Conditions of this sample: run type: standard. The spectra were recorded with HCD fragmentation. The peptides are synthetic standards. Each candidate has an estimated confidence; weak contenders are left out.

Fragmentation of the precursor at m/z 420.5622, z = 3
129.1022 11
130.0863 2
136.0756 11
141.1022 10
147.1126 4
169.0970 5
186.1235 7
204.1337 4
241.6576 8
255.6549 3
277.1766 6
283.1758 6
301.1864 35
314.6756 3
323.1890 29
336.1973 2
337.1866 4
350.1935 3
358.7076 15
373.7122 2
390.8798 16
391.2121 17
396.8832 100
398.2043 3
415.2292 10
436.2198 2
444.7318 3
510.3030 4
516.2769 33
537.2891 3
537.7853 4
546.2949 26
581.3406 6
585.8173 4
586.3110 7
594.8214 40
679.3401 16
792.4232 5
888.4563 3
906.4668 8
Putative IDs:
- APGKNLYTNPGK, probability 99%
Chemical formula: C56H90N16O17 | Calculated monoisotopic mass: 1258.6670 Da | Share of listed intensity explained: 78% | Observed mass: 1258.665 Da
Peak assignments:
y1-H2O 129.10
y1-NH3 130.09
immonium Y 136.08
a2 141.10
y1 147.11
b2 169.10
y2-H2O 186.12
y2 204.13
y3-H2O 283.18
y3 301.19
b4-NH3 337.19
y11(3+) 396.88
y4-NH3 398.20
y4 415.23
y8-H2O(2+) 444.73
int. PGKNL 510.30
y5 516.28
y10-H2O(2+) 537.29
y10-NH3(2+) 537.79
y10(2+) 546.29
b6 581.34
y11-H2O(2+) 585.82
y11-NH3(2+) 586.31
y11(2+) 594.82
y6 679.34
y7 792.42
y8-H2O 888.46
y8 906.47